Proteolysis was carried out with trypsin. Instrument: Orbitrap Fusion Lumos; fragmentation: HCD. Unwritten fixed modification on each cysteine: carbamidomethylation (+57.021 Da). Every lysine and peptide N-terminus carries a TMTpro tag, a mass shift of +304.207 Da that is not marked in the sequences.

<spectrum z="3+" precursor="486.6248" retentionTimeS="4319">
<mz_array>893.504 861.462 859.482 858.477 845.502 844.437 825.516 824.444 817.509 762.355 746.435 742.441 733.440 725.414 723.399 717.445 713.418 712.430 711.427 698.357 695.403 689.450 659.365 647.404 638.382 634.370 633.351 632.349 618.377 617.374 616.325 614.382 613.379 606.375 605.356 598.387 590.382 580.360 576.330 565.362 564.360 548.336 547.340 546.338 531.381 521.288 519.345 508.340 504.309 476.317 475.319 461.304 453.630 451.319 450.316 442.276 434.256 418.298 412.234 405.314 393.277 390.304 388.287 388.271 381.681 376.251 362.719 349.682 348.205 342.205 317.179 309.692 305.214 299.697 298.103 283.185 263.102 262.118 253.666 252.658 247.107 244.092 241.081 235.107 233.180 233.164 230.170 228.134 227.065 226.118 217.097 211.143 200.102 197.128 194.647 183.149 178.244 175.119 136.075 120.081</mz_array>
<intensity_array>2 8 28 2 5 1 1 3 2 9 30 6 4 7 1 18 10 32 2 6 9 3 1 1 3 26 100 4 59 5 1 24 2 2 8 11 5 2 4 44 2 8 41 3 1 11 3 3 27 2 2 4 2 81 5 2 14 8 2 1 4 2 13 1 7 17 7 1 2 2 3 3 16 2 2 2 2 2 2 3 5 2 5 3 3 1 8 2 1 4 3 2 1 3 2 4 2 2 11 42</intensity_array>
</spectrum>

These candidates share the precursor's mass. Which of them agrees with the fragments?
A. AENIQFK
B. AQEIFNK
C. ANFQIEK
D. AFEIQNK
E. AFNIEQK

Candidate B. Ion types: b and y; matched: 4 for A, 10 for B, 3 for C, 5 for D and 2 for E.

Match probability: 0.99
Matched peaks: [(120.081, "immonium F"), (262.118, "int FN"), (283.185, "y2++"), (305.214, "whole tag"), (348.205, "y3-NH3++"), (376.251, "b1"), (451.319, "y1"), (476.317, "a2"), (504.309, "b2"), (548.336, "y2-NH3"), (565.362, "y2"), (605.356, "a3"), (616.325, "b3-NH3"), (633.351, "b3"), (695.403, "y3-NH3"), (712.430, "y3"), (746.435, "b4"), (825.516, "y4"), (893.504, "b5")]